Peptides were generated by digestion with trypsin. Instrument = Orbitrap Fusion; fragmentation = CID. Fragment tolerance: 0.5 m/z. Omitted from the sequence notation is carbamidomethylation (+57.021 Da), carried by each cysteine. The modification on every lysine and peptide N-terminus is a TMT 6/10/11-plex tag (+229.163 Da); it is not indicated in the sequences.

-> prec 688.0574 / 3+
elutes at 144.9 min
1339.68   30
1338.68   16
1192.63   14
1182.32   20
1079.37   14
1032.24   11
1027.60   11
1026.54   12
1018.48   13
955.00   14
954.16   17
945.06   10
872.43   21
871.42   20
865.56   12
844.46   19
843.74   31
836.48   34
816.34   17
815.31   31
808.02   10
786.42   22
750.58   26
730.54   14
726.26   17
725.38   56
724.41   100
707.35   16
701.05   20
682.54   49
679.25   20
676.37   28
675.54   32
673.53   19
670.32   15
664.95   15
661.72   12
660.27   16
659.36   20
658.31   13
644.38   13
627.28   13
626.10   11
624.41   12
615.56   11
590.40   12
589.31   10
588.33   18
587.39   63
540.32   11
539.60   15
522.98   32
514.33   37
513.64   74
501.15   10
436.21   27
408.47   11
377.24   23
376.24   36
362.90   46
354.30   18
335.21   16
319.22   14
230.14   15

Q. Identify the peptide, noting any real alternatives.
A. FPLVEQTFFPNHK
Certainty: confident

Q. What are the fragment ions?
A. 362.90: y4(2+); 376.24: y1; 436.21: y5(2+); 522.98: b7(2+); 587.39: b3; 588.33: b3 iso1; 624.41: y8(2+); 627.28: y3; 670.32: b9(2+); 707.35: y4-NH3; 724.41: y4; 725.38: y4 iso1; 843.74: y12(2+) or b12(2+); 871.42: y5; 1018.48: y6; 1026.54: b7-H2O; 1338.68: b9

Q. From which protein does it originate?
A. Synapsin-3 (SYN3, O14994), residues 223 to 235.

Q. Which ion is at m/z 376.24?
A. For m/z 376.24, the assignment is y1: the last residue (K), charge 1+.

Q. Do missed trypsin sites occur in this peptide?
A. Missed cleavages: none.